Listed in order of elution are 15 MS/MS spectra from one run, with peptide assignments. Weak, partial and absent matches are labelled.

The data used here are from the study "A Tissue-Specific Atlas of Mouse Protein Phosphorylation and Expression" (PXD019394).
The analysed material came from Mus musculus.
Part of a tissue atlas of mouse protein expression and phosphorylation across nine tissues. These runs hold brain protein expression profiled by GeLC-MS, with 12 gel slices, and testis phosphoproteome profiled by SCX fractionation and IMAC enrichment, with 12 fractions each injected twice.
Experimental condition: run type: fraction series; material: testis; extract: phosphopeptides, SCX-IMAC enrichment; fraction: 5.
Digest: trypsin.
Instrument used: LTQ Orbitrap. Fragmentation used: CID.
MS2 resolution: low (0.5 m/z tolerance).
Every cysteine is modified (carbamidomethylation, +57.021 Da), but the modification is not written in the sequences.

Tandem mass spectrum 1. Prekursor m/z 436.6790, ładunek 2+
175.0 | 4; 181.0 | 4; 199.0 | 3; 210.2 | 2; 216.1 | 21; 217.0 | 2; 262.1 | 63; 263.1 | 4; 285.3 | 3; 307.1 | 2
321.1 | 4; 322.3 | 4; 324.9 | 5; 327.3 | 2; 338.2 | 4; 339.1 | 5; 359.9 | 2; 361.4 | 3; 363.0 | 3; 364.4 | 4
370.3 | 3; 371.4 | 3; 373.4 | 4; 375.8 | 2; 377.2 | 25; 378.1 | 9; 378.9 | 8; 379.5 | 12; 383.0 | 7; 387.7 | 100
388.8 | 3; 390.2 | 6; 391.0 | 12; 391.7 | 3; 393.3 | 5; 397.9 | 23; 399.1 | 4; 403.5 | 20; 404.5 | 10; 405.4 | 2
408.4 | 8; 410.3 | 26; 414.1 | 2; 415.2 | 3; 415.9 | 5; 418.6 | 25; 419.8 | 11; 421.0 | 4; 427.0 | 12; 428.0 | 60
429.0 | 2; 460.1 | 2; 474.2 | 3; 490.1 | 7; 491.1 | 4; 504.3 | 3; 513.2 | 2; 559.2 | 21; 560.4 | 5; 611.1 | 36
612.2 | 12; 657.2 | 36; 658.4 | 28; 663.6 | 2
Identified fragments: {"175.0": "y1", "262.1": "y2", "377.2": "y3", "657.2": "y5", "216.1": "b2", "383.0": "b3", "611.1": "b5", "559.2": "y5-H3PO4", "199.0": "b2-NH3", "513.2": "b5-H3PO4", "387.7": "precursor-H3PO4++", "428.0": "precursor-H2O++", "378.1": "y3 M+1", "560.4": "y5-H3PO4 M+1", "612.2": "b5 M+1"}
Ranking:
1) SQS[Phospho]LDSR	0.99
Modifications: phosphorylation on S3
Organism: Mus musculus

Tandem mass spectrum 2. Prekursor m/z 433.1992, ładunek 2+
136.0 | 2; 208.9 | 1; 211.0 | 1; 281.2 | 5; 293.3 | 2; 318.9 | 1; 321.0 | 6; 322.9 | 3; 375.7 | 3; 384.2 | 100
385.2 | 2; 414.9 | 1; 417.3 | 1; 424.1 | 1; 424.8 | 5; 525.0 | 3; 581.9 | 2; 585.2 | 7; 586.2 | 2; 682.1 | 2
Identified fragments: {"417.3": "y3", "585.2": "y5", "293.3": "y5++", "281.2": "b2", "384.2": "precursor-H3PO4++", "586.2": "y5 M+1"}
Ranking:
1) LS[Phospho]PANQR	0.75

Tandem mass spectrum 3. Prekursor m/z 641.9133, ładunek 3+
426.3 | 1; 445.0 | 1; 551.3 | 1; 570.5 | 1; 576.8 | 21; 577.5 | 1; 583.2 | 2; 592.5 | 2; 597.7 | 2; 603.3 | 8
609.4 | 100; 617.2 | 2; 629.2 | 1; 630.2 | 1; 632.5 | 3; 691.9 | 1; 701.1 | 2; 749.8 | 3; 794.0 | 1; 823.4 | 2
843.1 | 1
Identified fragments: {"749.8": "y12++", "609.4": "precursor-H3PO4+++"}
Ranking:
1) [Gln->pyro-Glu]-QKSVS[Phospho]DDDSEET[Phospho]QKGK	0.55
2) [Gln->pyro-Glu]-QKSVS[Phospho]DDDS[Phospho]EETQKGK	0.30
The site of the modification is ambiguous.

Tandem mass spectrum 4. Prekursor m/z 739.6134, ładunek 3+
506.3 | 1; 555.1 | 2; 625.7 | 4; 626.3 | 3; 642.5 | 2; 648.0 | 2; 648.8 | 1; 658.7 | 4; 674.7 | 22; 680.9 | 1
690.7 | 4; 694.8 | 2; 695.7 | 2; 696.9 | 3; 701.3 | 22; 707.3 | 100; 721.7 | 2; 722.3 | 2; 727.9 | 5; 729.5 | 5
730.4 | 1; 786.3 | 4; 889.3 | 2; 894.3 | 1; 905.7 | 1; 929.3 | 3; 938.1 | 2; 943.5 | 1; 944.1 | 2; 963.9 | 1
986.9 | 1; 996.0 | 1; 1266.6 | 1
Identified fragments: {"729.5": "y11++", "786.3": "y12++", "696.9": "y17+++", "625.7": "y16-H3PO4+++", "929.3": "b16-H3PO4++", "707.3": "precursor-H3PO4+++"}
Ranking:
1) [Acetyl]-SDSGEQNYGERES[Phospho]RS[Phospho]ASR	0.50
2) [Acetyl]-SDSGEQNYGERES[Phospho]RSAS[Phospho]R	0.15
3) [Acetyl]-SDSGEQNYGERESRS[Phospho]AS[Phospho]R	0.15
The site of the modification is ambiguous.

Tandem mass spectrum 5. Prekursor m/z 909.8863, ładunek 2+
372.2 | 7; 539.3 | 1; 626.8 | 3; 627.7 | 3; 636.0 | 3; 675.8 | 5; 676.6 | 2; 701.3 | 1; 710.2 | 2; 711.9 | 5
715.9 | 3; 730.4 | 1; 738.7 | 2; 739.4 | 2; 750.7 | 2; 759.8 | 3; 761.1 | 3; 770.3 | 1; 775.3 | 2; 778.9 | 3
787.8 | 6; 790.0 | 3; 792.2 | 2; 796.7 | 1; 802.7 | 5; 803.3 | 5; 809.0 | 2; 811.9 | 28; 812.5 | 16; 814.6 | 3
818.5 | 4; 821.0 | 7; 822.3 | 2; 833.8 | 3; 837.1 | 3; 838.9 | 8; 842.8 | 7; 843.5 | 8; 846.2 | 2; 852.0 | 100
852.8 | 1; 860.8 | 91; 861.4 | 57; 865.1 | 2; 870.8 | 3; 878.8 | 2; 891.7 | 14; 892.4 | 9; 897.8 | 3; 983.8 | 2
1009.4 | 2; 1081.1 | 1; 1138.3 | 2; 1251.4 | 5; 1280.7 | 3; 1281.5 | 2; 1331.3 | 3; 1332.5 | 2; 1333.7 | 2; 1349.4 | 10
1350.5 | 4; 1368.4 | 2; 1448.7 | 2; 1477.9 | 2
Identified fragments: {"372.2": "y4", "1009.4": "b9", "1280.7": "b12", "792.2": "y8-H2O", "626.8": "y13-H3PO4++", "1349.4": "b13-H3PO4", "787.8": "b16-H3PO4++", "860.8": "precursor-H3PO4++"}
Ranking:
1) LSTS[Phospho]PATRDEAAS[Phospho]PGAK	0.85
2) LS[Phospho]TSPATRDEAAS[Phospho]PGAK	0.10
The site of the modification is ambiguous.
Modifications: phosphorylation on S4 and phosphorylation on S13
Organism: Mus musculus

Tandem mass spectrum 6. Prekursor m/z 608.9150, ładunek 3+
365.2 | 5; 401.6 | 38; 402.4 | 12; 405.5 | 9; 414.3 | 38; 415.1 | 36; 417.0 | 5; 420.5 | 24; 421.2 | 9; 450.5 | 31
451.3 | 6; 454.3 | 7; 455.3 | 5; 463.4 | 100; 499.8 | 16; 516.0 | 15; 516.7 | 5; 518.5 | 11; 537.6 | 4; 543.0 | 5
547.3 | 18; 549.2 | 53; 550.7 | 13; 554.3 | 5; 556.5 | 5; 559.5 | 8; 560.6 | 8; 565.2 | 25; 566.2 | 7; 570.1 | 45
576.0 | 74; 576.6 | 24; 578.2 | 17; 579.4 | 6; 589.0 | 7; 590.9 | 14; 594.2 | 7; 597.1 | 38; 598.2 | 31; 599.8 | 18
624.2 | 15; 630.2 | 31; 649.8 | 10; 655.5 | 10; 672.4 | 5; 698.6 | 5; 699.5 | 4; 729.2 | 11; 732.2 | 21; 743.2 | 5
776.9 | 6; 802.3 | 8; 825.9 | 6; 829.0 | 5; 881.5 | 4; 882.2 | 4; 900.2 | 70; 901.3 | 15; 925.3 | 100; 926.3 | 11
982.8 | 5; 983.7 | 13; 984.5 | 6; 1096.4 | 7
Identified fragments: {"516.0": "y4", "630.2": "y5", "729.2": "y6", "925.3": "y8", "463.4": "y8++", "547.3": "y10++", "576.0": "y11++", "624.2": "y12++", "578.2": "b5", "732.2": "b7", "900.2": "b9", "1096.4": "b11", "655.5": "b13++", "825.9": "b16++", "414.3": "y8-H3PO4++", "802.3": "b9-H3PO4", "401.6": "b9-H3PO4++", "649.8": "b14-H3PO4++", "776.9": "b16-H3PO4++", "450.5": "b9++ or b10-H3PO4++", "576.6": "precursor-H3PO4+++", "579.4": "b5 M+1", "901.3": "b9 M+1", "926.3": "y8 M+1"}
Ranking:
1) HS[Phospho]ASDPGPAPVVNSSS[Phospho]R	0.35
2) HS[Phospho]ASDPGPAPVVNSS[Phospho]SR	0.25
3) HSAS[Phospho]DPGPAPVVNSSS[Phospho]R	0.15
4) HSAS[Phospho]DPGPAPVVNSS[Phospho]SR	0.10
The site of the modification is ambiguous.
Organism: Mus musculus

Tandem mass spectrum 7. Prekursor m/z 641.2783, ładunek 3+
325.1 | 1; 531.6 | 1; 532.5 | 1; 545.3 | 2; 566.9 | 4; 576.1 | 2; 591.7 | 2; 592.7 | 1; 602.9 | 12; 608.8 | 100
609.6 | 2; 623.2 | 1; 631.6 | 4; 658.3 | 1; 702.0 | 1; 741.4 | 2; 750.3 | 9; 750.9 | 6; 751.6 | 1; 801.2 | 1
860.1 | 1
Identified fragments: {"545.3": "y5", "741.4": "y7", "750.3": "y14++", "566.9": "y16+++", "608.8": "precursor-H3PO4+++"}
Ranking:
1) GS[Phospho]PTPSPRPGS[Phospho]PVPGSER	0.80
2) GSPT[Phospho]PSPRPGS[Phospho]PVPGSER	0.05
The site of the modification is ambiguous.
Organism: Mus musculus

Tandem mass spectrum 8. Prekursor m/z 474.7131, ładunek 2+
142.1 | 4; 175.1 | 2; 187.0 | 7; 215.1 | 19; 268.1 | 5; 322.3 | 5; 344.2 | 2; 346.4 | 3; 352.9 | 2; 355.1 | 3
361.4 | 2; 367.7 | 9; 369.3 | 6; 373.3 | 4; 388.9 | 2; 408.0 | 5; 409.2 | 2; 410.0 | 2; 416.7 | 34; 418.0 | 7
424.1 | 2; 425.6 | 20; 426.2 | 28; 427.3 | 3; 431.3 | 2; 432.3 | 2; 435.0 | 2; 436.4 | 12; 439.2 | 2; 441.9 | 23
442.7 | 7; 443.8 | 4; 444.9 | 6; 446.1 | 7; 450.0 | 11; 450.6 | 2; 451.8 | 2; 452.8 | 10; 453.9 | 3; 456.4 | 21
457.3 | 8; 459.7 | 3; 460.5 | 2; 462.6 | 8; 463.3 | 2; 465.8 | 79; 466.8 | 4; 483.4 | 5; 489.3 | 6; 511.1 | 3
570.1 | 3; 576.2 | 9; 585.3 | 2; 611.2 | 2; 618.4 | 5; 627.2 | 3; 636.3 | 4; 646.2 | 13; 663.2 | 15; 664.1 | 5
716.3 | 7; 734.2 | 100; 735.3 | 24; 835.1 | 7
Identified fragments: {"175.1": "y1", "489.3": "y3", "576.2": "y4", "663.2": "y5", "734.2": "y6", "367.7": "y6++", "215.1": "b2", "373.3": "b4", "627.2": "b6", "646.2": "y5-NH3", "636.3": "y6-H3PO4", "716.3": "y6-H2O", "268.1": "b3-H2O", "187.0": "a2", "426.2": "precursor-H3PO4++", "465.8": "precursor-H2O++", "664.1": "y5 M+1", "735.3": "y6 M+1"}
Ranking:
1) ITASSS[Phospho]FR	0.60
2) ITASS[Phospho]SFR	0.35
The site of the modification is ambiguous.
Organism: Mus musculus

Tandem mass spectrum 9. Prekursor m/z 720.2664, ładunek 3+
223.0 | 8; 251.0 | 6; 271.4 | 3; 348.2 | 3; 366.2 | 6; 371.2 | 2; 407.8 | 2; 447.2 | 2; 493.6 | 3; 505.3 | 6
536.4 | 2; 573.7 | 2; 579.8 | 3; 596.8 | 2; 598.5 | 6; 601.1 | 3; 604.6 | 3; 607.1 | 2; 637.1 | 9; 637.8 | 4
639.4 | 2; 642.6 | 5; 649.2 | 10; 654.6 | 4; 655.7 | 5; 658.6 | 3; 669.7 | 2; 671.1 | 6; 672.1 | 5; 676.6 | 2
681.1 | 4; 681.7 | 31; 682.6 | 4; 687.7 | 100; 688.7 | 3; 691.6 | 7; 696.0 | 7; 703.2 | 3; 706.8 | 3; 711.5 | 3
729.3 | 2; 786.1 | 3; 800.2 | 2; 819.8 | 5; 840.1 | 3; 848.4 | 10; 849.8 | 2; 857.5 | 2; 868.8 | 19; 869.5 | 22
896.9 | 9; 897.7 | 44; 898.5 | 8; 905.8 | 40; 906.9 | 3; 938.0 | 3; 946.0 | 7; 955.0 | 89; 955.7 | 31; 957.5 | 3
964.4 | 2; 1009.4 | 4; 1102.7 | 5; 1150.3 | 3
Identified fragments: {"637.1": "y4", "1009.4": "y8", "655.7": "y11++", "868.8": "y15++", "897.7": "y16++", "955.0": "y17++", "251.0": "b2", "366.2": "b3", "649.2": "b6", "964.4": "b9", "1150.3": "b11", "371.2": "y6-H3PO4++", "706.8": "y13-H3PO4++", "819.8": "y15-H3PO4++", "848.4": "y16-H3PO4++", "905.8": "y17-H3PO4++", "223.0": "a2", "687.7": "precursor-H3PO4+++"}
Ranking:
1) SYDGPEEADADGLSDKS[Phospho]S[Phospho]R	0.40
2) SYDGPEEADADGLS[Phospho]DKSS[Phospho]R	0.30
3) SYDGPEEADADGLS[Phospho]DKS[Phospho]SR	0.25
The site of the modification is ambiguous.
Organism: Mus musculus

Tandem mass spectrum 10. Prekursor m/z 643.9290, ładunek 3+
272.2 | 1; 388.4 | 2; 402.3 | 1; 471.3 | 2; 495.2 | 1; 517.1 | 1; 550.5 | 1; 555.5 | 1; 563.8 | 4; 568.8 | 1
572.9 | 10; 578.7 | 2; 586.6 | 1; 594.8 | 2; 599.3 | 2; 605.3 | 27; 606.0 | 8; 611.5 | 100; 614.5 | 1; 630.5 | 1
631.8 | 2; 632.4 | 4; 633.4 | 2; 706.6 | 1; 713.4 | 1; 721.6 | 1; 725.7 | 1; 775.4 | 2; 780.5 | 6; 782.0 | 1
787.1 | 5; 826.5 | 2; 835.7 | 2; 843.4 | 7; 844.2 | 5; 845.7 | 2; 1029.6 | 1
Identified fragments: {"563.8": "y9++", "787.1": "b14-H3PO4++", "843.4": "b15-H3PO4++", "611.5": "precursor-H3PO4+++"}
Ranking:
1) LDHALSS[Phospho]PSS[Phospho]PCEEIK	0.55
2) LDHALS[Phospho]SPSS[Phospho]PCEEIK	0.25
3) LDHALSS[Phospho]PS[Phospho]SPCEEIK	0.10
The site of the modification is ambiguous.
Organism: Mus musculus

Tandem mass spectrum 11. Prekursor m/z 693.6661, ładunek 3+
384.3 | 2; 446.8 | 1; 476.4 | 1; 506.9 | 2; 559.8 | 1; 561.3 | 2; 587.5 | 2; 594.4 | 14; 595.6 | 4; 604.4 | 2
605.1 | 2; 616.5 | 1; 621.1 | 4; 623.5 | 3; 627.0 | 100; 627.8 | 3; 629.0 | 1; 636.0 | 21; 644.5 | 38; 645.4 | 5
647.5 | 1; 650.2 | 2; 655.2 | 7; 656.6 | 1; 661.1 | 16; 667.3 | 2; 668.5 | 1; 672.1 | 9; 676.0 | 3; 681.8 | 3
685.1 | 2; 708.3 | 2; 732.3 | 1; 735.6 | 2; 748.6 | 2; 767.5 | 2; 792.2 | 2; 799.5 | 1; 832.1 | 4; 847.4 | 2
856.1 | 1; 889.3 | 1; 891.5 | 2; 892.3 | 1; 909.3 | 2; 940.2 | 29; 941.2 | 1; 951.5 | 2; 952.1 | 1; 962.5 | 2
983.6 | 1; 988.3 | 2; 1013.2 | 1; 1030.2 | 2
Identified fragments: {"767.5": "y7", "951.5": "y9", "708.3": "y13++", "940.2": "y17++", "627.0": "y17+++", "661.1": "precursor-H3PO4+++"}
Ranking:
1) LSPAKS[Phospho]PSLS[Phospho]PSPPSPIEK	0.70
2) LS[Phospho]PAKSPSLS[Phospho]PSPPSPIEK	0.10
3) LSPAKSPS[Phospho]LS[Phospho]PSPPSPIEK	0.05
The site of the modification is ambiguous.
Organism: Mus musculus

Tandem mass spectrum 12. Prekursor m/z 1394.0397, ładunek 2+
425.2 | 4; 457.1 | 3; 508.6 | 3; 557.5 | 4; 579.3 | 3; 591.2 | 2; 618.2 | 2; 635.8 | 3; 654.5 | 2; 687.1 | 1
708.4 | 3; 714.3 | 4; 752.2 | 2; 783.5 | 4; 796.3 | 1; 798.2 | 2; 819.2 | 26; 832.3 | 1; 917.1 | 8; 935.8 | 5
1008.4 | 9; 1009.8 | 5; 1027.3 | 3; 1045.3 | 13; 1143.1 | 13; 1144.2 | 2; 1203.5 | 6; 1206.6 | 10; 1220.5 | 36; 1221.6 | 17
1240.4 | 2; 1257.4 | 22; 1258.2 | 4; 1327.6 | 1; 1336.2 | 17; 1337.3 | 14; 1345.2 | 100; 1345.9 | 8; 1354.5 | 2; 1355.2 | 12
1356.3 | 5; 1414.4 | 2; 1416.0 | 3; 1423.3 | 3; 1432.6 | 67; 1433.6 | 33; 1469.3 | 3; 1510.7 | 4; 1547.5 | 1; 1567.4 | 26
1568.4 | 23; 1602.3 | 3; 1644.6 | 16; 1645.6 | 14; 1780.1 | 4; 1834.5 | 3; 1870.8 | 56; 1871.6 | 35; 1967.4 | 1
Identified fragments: {"579.3": "y5", "708.4": "y6", "1008.4": "y9", "1220.5": "y11", "1432.6": "y13", "1644.6": "y15", "1870.8": "y17", "935.8": "y17++", "457.1": "b3", "917.1": "b7", "1143.1": "b9", "1240.4": "b10", "1355.2": "b11", "1567.4": "b13", "1203.5": "y11-NH3", "819.2": "b7-H3PO4", "1045.3": "b9-H3PO4", "1257.4": "b11-H3PO4", "1469.3": "b13-H3PO4", "1345.2": "precursor-H3PO4++", "1144.2": "b9 M+1", "1221.6": "y11 M+1", "1258.2": "b11-H3PO4 M+1", "1356.3": "b11 M+1", "1433.6": "y13 M+1", "1568.4": "b13 M+1", "1645.6": "y15 M+1", "1871.6": "y17 M+1"}
Ranking:
1) S[Phospho]CEEESDPEPDPDPDTQAEAYVAR	0.70
2) SCEEES[Phospho]DPEPDPDPDTQAEAYVAR	0.20
The site of the modification is ambiguous.
Organism: Mus musculus

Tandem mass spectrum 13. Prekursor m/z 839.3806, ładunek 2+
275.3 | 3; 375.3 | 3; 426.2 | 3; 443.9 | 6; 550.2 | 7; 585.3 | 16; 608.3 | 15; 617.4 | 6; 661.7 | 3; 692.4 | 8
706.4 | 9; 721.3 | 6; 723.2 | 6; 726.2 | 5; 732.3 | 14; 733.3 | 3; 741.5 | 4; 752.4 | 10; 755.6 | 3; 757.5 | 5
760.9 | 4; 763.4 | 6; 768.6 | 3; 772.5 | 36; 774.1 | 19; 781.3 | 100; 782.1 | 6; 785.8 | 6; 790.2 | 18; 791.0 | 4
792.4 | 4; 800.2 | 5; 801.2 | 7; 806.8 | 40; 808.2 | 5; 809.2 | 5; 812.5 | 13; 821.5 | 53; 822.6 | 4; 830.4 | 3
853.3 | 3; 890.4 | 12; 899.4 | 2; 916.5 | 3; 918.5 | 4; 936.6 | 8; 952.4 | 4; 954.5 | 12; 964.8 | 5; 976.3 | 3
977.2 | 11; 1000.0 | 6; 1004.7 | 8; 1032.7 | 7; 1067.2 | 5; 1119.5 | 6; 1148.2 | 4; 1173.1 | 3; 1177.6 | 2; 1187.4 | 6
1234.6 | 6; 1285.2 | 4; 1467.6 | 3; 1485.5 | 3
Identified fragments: {"375.3": "y3", "585.3": "y5", "752.4": "y6", "853.3": "y7", "954.5": "y8", "1234.6": "y10", "755.6": "y7-H3PO4", "936.6": "y8-H2O", "426.2": "b4-H2O", "706.4": "b6-H2O", "808.2": "b7-NH3", "1485.5": "b13-H2O", "790.2": "precursor-H3PO4++", "830.4": "precursor-H2O++"}
Ranking:
1) EKADS[Phospho]LTTS[Phospho]PILSR	0.90
Modifications: phosphorylation on S5 and phosphorylation on S9
Organism: Mus musculus

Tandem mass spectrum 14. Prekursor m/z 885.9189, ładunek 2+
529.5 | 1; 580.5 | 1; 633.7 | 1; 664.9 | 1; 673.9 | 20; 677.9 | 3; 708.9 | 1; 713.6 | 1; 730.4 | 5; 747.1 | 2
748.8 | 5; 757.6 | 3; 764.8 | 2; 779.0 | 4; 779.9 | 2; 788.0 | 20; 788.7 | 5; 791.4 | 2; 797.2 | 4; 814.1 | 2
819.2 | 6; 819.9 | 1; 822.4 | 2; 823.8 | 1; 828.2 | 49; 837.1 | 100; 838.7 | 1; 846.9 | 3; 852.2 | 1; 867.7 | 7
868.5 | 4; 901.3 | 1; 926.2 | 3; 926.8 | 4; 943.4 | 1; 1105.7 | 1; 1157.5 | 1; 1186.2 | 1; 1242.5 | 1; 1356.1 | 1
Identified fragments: {"730.4": "y6", "673.9": "y11++", "757.6": "y12++", "764.8": "y13-H3PO4++", "747.1": "b7-H3PO4", "828.2": "b7-NH3", "943.4": "b9-H3PO4", "837.1": "precursor-H3PO4++"}
Ranking:
1) GSLS[Phospho]PRS[Phospho]PVSNLQLR	0.98
Modifications: phosphorylation on S4 and phosphorylation on S7
Organism: Mus musculus

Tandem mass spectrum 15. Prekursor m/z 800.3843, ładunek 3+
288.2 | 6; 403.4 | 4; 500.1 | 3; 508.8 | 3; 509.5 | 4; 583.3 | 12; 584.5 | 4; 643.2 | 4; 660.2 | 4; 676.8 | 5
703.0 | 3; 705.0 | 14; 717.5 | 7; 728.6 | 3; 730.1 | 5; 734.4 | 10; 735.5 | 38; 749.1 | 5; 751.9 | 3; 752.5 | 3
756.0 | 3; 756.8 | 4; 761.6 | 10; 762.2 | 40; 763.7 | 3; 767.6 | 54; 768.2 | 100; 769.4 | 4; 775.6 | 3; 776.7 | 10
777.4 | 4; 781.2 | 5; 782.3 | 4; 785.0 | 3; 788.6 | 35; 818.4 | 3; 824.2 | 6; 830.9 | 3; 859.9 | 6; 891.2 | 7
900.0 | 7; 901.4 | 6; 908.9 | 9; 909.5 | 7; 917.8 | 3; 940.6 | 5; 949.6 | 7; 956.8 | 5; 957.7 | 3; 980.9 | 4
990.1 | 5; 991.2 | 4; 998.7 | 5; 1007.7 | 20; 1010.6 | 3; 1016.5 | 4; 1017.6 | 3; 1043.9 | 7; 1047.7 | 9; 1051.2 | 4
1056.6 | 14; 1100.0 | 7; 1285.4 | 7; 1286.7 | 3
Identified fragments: {"288.2": "y2", "660.2": "y6", "717.5": "y7", "818.4": "y8", "1016.5": "y10", "705.0": "y14++", "776.7": "y16++", "908.9": "y18++", "1100.0": "y21++", "583.3": "b5", "949.6": "b19++", "1056.6": "b21++", "859.9": "y18-H3PO4++", "1051.2": "y21-H3PO4++", "1007.7": "b21-H3PO4++", "1047.7": "b21-H2O++ or b11-H3PO4", "768.2": "precursor-H3PO4+++", "584.5": "b5 M+1"}
Ranking:
1) TVIRLPS[Phospho]GSGPAS[Phospho]PTTGSAVDIR	0.65
2) TVIRLPSGS[Phospho]GPAS[Phospho]PTTGSAVDIR	0.35
The site of the modification is ambiguous.
Organism: Mus musculus